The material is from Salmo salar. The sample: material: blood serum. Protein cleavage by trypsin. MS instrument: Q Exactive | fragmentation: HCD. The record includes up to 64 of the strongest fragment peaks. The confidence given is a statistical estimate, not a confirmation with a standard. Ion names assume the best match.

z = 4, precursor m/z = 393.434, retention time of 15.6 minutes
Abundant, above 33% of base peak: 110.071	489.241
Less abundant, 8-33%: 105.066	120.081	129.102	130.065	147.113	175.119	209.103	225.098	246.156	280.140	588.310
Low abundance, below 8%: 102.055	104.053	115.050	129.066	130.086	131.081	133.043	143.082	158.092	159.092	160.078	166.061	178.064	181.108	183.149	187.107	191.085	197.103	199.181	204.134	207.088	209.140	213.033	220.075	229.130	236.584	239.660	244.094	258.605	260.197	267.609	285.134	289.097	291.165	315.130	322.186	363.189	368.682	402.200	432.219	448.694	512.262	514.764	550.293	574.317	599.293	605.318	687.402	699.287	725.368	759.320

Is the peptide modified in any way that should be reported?
Yes, the peptide bears carbamidomethylation on C2.

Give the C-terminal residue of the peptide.
R (arginine).

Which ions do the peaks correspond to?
{"102.055": "E immonium", "110.071": "H immonium", "115.050": "internal GG", "120.081": "F immonium", "129.066": "internal AG", "133.043": "C(cam) immonium", "158.092": "y1-NH3", "175.119": "y1", "181.108": "internal HA-CO", "197.103": "internal SH-CO", "207.088": "internal SH-H2O", "209.103": "internal HA", "220.075": "a2", "225.098": "internal SH", "229.130": "y2-NH3", "236.584": "b4²⁺", "244.094": "internal GGE", "246.156": "y2", "285.134": "internal FH", "315.130": "internal GGEA", "363.189": "y7²⁺", "432.219": "y4", "489.241": "y5", "514.764": "y10²⁺", "588.310": "y6", "699.287": "b7", "725.368": "y7"}

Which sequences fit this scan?
  SC[+57.0215]SHAGVFHVGGEAR (prob. 99%)

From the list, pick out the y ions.
y1, y2, y4, y5, y6, y7 and y10.

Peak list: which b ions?
b4 and b7.

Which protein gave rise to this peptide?
CD44 antigen (cd44b, A0A1S3ML13), residues 29 to 43.